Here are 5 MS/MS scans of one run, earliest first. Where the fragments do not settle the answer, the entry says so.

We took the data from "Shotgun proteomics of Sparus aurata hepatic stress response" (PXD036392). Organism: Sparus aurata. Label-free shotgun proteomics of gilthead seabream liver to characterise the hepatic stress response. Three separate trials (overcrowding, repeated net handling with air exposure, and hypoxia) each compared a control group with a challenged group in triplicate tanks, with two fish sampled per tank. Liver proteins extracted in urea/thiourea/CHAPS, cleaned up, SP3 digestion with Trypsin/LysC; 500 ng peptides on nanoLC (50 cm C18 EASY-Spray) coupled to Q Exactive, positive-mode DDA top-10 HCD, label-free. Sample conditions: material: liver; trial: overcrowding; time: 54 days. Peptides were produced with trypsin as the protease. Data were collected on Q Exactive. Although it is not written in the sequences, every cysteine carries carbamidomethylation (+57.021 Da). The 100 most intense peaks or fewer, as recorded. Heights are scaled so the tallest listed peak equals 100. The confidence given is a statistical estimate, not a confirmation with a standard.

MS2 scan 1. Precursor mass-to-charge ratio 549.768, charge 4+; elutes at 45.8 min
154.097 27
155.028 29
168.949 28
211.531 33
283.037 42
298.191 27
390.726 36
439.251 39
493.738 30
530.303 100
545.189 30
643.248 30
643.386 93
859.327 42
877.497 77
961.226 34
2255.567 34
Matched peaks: y5 = 530.303, y6 = 643.386, y7²⁺ = 390.726, y8 = 877.497, y8²⁺ = 439.251, b5-NH3 = 643.248, b7-NH3 = 859.327
Candidate peptides: {"QMERDESVGESAPHIANIGR": "60%"}
Precursor neutral mass: 2195.043 Da

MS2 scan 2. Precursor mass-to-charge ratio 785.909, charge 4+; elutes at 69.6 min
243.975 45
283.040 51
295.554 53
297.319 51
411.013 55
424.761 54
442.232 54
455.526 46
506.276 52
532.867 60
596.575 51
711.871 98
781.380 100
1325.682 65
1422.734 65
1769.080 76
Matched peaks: y13 = 1325.682, y14 = 1422.734, y14²⁺ = 711.871, b10 = 781.380
Candidate peptides: {"AAGPSPAASAPPPPPPAAAAAPPAAPGSSYPTHLK": "60%"}
Precursor neutral mass: 3139.607 Da

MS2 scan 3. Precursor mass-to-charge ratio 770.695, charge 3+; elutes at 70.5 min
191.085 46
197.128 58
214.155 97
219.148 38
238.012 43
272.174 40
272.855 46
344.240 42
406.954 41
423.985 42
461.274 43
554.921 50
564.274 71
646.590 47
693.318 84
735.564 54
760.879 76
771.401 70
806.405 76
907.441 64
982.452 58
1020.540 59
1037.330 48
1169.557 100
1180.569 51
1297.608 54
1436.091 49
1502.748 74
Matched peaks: y4 = 564.274, y5 = 693.318, y6 = 806.405, y7 = 907.441, y8 = 1020.540, y12 = 1502.748, a2 = 191.085
Candidate peptides: {"MSSENMKPQEQLTLEPYER": "90%"}
Precursor neutral mass: 2309.063 Da | Order not fixed by the main ion series: M1-K7, P8-Q11, P16-R19

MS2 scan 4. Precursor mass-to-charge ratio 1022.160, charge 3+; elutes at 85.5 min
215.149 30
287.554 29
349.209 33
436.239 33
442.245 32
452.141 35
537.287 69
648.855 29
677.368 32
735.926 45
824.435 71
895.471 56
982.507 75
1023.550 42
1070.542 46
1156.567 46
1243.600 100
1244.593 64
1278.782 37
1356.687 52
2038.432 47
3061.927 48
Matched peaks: y3 = 349.209, y4 = 436.239, y5 = 537.287, y8 = 824.435, y9 = 895.471, y10 = 982.507, y12 = 1156.567, y13 = 1243.600, y14 = 1356.687, y13 M+1 = 1244.593
Candidate peptides: {"LLDGEGGGSISSSSLSSSSLSSSSASTVTSTTK": "90%"}
Precursor neutral mass: 3063.458 Da | Order not fixed by the main ion series: L1-S19, S26-V28, T31-K33

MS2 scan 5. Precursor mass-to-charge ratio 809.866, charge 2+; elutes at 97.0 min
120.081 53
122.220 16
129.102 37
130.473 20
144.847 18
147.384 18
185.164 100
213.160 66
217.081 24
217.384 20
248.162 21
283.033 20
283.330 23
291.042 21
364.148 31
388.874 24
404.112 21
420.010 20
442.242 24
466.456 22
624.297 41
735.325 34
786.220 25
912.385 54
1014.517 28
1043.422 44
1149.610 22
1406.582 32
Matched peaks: y2 = 248.162, y6 = 624.297, y8 = 912.385, y9 = 1043.422, y12 = 1406.582, b2 = 213.160, y1-H2O = 129.102, y7-NH3 = 735.325, a2 = 185.164, int(TD) = 217.081, int(TDF) = 364.148, immonium F = 120.081
Candidate peptides: {"VITDFMCQGGDFTK": "90%"}
Precursor neutral mass: 1617.717 Da | Order not fixed by the main ion series: V1-I2, T3-F5, C7-Q8, G9-F12, T13-K14